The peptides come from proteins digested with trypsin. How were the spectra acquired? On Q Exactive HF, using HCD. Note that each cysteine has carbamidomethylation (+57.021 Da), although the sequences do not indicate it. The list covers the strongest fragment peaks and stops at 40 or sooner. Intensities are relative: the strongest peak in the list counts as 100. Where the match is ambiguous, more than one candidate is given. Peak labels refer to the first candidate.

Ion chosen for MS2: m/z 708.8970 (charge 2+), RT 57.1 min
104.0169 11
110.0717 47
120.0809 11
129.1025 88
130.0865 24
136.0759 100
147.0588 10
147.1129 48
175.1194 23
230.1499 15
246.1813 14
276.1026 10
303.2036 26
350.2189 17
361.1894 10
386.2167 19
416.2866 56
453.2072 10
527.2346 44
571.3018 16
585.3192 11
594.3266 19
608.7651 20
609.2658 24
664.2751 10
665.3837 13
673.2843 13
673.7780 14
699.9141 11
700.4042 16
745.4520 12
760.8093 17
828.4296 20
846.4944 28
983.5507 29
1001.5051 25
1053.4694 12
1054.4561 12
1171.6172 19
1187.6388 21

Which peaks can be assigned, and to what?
{"147.1129": "y(1) +K", "246.1813": "y(2) +V", "303.2036": "y(3) +G", "416.2866": "y(4) +I", "745.4520": "y(7) +TID", "846.4944": "y(8) +T", "983.5507": "y(9) +H", "1187.6388": "y(11) +GF", "594.3266": "y(11)^2+", "230.1499": "b(2) +TK", "571.3018": "b(5) +GFH", "1001.5051": "b(9)", "1171.6172": "b(11) +IG", "129.1025": "y(1)-H2O", "130.0865": "y(1)-NH3", "585.3192": "y(11)-H2O^2+", "110.0717": "immonium H", "120.0809": "immonium F"}

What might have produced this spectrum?
TKGFHTTIDIGVK
How sure: secure

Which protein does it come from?
Calponin-3 (CNN3, Q15417), residues 131 to 143.

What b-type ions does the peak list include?
b2, b5, b9 and b11.